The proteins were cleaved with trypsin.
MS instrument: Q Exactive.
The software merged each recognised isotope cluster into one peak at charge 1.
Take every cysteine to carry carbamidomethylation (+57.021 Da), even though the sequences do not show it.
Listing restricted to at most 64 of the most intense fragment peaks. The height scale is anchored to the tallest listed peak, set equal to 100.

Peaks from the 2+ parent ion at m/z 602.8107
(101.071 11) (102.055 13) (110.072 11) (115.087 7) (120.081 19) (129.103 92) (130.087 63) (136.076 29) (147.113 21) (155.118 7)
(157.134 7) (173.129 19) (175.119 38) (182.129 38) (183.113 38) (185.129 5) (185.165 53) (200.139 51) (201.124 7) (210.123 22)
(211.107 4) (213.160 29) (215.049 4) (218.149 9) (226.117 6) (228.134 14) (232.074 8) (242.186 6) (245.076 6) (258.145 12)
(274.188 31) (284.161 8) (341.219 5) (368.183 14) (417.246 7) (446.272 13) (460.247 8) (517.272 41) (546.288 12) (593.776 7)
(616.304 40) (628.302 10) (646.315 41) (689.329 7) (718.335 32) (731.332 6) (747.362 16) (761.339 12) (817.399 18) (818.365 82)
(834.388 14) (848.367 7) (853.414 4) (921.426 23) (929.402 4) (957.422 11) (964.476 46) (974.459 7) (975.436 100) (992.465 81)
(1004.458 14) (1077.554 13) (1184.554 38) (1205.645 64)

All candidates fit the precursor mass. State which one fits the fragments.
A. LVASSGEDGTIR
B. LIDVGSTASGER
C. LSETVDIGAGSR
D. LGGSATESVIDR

Choice A, LVASSGEDGTIR. Ion matches (b and y): 7 for A, 1 for B, 2 for C and 3 for D.

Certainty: 0.99
Marked peaks: 175.119 is y1; 446.272 is y4; 747.362 is y7; 834.388 is y8; 921.426 is y9; 992.465 is y10; 213.160 is b2; 974.459 is y10-H2O; 975.436 is y10-NH3; 185.165 is a2; 258.145 is int. VAS; 102.055 is immonium E